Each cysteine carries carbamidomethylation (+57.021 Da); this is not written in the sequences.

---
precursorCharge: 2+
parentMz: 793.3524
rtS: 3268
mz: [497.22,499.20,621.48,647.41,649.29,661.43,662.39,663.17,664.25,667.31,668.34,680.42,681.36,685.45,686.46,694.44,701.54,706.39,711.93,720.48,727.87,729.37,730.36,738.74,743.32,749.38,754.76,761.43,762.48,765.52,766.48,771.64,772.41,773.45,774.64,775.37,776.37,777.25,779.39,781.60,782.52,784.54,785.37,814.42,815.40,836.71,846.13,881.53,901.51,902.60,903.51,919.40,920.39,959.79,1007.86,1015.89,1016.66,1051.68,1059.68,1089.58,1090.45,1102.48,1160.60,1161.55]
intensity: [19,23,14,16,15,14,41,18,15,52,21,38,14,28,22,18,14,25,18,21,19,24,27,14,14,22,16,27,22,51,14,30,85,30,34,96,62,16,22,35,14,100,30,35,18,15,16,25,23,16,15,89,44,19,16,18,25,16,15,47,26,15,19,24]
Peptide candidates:
- DFYAGLFSWDEVH	99%
Matched intensity: 40% | Bonds covered: 7 of 12 | Precursor neutral mass: 1584.690 Da | Residues the ladder does not order: D1-F2, G5-L6, D10-H13
What each peak is: b4 at 497.22; y4 at 499.20; y11 2+ at 662.39; b6 at 667.31; b6 M+1 at 668.34; y5 at 685.45; y6 at 772.41; y6 M+1 at 773.45; prec-H2O 2+ at 784.54; b7 at 814.42; b7 M+1 at 815.40; b8 at 901.51; b8 M+1 at 902.60; y7 at 919.40; y7 M+1 at 920.39; y9 at 1089.58; y9 M+1 at 1090.45; y10 at 1160.60

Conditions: MS instrument: Orbitrap Fusion ETD | fragmentation: CID. Fragment m/z values are accurate only to about 0.5. Material: synthetic peptides.